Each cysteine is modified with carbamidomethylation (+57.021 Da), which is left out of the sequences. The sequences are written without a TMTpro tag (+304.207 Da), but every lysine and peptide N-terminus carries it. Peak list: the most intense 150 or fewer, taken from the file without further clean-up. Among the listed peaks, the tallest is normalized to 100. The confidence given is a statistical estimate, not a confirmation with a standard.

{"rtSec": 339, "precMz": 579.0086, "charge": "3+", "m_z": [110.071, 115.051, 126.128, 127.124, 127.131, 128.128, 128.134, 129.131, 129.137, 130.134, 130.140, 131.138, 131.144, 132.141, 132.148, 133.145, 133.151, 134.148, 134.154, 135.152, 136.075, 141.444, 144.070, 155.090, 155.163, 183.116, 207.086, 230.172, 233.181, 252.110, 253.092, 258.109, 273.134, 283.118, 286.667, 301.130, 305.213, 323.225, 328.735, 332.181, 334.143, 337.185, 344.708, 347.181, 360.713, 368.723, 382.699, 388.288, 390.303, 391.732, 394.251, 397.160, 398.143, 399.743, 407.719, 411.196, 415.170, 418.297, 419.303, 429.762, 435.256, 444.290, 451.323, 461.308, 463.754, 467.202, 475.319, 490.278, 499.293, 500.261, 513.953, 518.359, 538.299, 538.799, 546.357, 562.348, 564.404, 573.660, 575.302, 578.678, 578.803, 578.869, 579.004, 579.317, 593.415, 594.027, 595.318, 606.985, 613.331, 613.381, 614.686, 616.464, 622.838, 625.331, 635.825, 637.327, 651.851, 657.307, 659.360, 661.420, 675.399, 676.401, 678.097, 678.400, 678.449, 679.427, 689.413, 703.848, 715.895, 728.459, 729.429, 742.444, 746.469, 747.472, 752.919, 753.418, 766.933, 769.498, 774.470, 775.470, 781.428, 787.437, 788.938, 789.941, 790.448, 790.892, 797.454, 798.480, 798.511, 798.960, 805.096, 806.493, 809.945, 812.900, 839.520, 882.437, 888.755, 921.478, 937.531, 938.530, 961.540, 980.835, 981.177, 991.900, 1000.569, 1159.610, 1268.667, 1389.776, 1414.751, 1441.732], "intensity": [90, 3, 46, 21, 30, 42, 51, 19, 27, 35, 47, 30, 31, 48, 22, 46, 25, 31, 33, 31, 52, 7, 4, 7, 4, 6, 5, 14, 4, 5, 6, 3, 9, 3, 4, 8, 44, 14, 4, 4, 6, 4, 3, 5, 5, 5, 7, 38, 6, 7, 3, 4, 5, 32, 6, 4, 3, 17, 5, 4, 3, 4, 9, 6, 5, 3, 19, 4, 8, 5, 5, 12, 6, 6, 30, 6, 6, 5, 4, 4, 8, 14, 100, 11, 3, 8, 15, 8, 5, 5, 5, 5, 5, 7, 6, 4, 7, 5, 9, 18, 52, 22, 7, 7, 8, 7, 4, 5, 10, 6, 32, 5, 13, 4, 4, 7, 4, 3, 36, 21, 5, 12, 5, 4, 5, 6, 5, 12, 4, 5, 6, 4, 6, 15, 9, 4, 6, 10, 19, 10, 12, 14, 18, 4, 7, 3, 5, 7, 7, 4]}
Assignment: IGAEVYHN(-nh3)LK - 70%
Precursor neutral mass: 1734.004 Da
Assigned peaks: 451.32 is y(1) | 564.40 is y(2) | 661.42 is y(3) | 798.48 is y(4) | 399.74 is y(4)²⁺ | 961.54 is y(5) | 659.36 is y(9)²⁺ | 418.30 is b(1) | 475.32 is b(2) | 546.36 is b(3) | 675.40 is b(4) | 774.47 is b(5) | 937.53 is b(6) | 390.30 is a(1) | 518.36 is a(3) | 746.47 is a(5) | 579.00 is parent³⁺ | 258.11 is int. GAE | 273.13 is int. YH-CO | 301.13 is int. YH | 398.14 is int. YHN(-nh3) | 110.07 is imm H | 136.08 is imm Y | 305.21 is cleaved tag | 126.13 is reporter ion | 127.12 is reporter ion | 127.13 is reporter ion | 128.13 is reporter ion | 128.13 is reporter ion | 129.13 is reporter ion | 129.14 is reporter ion | 130.13 is reporter ion | 130.14 is reporter ion | 131.14 is reporter ion | 131.14 is reporter ion | 132.14 is reporter ion | 132.15 is reporter ion | 133.15 is reporter ion | 133.15 is reporter ion | 134.15 is reporter ion | 134.15 is reporter ion | 135.15 is reporter ion | 419.30 is b(1) 13C | 676.40 is b(4) 13C | 747.47 is a(5) 13C | 775.47 is b(5) 13C | 938.53 is b(6) 13C

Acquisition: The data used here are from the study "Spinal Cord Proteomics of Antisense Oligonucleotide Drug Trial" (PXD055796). Sample origin: Homo sapiens. Conditions of this sample: run type: fraction series; material: spinal cord tissue; extract: high-pH reversed-phase peptide fraction; fraction: 05. Protease used: trypsin. Instrument: Orbitrap Astral; fragmentation: HCD.